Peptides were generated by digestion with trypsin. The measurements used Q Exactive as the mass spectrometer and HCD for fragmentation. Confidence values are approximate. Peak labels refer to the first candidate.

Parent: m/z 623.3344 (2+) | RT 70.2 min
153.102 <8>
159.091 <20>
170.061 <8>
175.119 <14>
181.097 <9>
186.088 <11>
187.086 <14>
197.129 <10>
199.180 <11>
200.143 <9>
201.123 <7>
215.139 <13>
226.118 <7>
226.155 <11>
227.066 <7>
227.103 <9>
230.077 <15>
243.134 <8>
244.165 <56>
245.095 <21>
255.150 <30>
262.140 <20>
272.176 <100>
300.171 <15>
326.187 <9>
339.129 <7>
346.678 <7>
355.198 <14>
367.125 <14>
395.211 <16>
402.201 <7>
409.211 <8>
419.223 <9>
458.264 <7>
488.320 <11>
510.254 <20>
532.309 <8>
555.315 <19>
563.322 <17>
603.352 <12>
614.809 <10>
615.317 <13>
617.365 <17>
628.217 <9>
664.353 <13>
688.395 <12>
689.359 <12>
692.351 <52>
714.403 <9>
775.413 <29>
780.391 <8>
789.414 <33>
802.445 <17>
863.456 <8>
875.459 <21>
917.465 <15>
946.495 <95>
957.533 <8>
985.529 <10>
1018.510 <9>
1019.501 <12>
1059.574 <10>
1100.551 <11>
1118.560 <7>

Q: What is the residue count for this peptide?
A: Residue count: 12.

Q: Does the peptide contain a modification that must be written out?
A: No, there is none to report.

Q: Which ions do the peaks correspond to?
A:
y4	419.223
y5 +L	532.309
y6 +A	603.352
y9 +GSQ	875.459
y10 +A	946.495
y11 +I	1059.574
b2 +WI	300.171
y4-NH3	402.201
a2	272.176
imm(W)	159.091

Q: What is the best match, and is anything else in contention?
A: WIAGSQALQGSK
ID confidence: secure

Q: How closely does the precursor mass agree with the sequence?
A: The error is +2.3 ppm, given a calculated m/z of 623.3329.

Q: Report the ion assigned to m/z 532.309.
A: m/z 532.309 is assigned as y5, that is, the last 5 residues (LQGSK), charge 1+.